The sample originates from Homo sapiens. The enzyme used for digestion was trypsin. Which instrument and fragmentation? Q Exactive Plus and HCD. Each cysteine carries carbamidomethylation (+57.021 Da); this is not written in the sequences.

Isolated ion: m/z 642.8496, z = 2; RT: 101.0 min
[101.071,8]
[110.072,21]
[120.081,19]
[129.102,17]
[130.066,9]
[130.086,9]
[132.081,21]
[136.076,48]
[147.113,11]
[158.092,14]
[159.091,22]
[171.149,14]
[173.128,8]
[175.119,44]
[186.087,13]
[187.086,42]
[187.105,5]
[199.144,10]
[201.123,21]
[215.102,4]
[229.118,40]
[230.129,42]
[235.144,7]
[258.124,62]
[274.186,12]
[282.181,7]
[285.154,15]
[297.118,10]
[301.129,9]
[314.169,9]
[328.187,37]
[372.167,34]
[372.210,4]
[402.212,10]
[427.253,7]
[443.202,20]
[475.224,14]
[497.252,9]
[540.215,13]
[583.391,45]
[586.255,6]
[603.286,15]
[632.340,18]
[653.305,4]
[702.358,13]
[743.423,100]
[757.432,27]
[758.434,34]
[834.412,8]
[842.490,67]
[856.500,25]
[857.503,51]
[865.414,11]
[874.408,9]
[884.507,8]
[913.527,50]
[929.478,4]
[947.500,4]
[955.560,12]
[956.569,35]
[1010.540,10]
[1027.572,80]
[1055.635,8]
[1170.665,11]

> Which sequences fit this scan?
AWNAVCPLVVR
Est. probability: 99%

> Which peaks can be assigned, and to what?
175.119 -> y(1)+ | 274.186 -> y(2)+ | 583.391 -> y(5)+ | 743.423 -> y(6)+ | 372.210 -> y(6)++ | 842.490 -> y(7)+ | 913.527 -> y(8)+ | 1027.572 -> y(9)+ | 258.124 -> b(2)+ | 372.167 -> b(3)+ | 443.202 -> b(4)+ | 158.092 -> y(1)-NH3+ | 1010.540 -> y(9)-NH3+ | 230.129 -> a(2)+ | 171.149 -> internal-VV-CO | 186.087 -> internal-NA | 199.144 -> internal-VV | 285.154 -> internal-NAV | 301.129 -> internal-WN | 159.091 -> W immonium

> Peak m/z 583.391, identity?
The m/z 583.391 peak is y(5)+, meaning the last 5 residues (PLVVR), charge 1+.

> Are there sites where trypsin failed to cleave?
Zero.

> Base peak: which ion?
The peak at m/z 743.423 is assigned to y(6)+, which represents the last 6 residues (CPLVVR), charge 1+.